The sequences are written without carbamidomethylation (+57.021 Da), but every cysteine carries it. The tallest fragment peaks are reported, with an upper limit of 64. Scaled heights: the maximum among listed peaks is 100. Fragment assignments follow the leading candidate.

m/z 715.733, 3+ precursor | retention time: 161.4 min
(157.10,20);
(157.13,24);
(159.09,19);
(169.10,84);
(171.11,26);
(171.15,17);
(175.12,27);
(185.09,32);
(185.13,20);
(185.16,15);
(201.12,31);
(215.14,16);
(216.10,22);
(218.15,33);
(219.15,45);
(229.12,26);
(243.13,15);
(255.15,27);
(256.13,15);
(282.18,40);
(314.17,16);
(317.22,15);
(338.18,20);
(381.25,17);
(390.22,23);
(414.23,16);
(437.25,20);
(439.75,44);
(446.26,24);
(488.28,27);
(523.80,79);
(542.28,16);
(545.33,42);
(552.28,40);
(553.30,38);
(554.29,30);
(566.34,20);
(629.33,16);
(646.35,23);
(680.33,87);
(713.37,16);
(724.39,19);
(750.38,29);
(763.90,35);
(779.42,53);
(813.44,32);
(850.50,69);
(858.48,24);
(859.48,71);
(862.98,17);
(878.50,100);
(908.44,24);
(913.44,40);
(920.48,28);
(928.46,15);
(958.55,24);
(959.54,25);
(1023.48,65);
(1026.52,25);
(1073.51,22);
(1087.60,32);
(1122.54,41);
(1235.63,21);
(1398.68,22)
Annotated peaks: 218.15 y2 +AK, 317.22 y3 +V, 446.26 y4 +E, 545.33 y5 +V, 859.48 y8 +SNL, 958.55 y9 +V, 1087.60 y10 +E, 646.35 b6, 201.12 y2-NH3, 629.33 b6-NH3, 219.15 a2
Potential peptides: {"VFNTALVEALEVSNLVEVAK": "90%"}
Share of listed intensity explained: 18% | Backbone bonds with an ion: 8 of 19 | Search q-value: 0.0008 | Protein match: Succinate dehydrogenase flavoprotein subunit (sdhA, Q1LKG5) | Position in protein: 509-528 | Species: Cupriavidus metallidurans
Probable co-eluting peptide: GIEELAHYIVDEVQDVYR (3+), giving 171.11 b2, 175.12 y1, 338.18 y2, 437.25 y3, 542.28 b5, 552.28 y4, 680.33 y5, 750.38 b7, 908.44 y7, 913.44 b8, 1023.48 y8, 1026.52 b9, 1122.54 y9, 1398.68 y11

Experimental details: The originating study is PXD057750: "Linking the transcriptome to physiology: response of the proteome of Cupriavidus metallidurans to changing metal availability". Organism(s): Cupriavidus metallidurans CH34. Conditions of this sample: medium: Tris-buffered mineral salt medium with sodium gluconate. The peptides come from proteins digested with trypsin. Spectra from Orbitrap Exploris 480, fragmentation method HCD.